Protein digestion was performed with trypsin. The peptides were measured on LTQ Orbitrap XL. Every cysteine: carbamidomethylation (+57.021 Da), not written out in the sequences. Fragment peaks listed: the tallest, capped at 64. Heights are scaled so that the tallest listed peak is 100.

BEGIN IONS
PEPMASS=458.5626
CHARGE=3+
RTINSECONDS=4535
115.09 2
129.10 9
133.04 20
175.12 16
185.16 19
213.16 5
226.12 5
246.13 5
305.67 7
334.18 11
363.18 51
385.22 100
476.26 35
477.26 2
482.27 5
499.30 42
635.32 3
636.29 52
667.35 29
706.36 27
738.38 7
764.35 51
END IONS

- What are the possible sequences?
  RIDPQGACIGMR
Confidence: confident, 99%

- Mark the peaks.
  C(cam) immonium at 133.04; y1 at 175.12; internal PQ at 226.12; b5(2+) at 305.67; b6(2+) at 334.18; y3 at 363.18; b3 at 385.22; y4 at 476.26; b4 at 482.27; y5 at 636.29; b6 at 667.35; b7 at 738.38; y7 at 764.35

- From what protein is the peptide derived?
  Transcription termination/antitermination protein NusA (nusA, Q88DV6), residues 246 to 257.

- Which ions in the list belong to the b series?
  b3, b4, b5, b6 and b7.

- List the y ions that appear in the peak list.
  y1, y3, y4, y5 and y7.

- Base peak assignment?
  Ion: b3. m/z: 385.22. Corresponds to the first 3 residues (RID), charge 1+.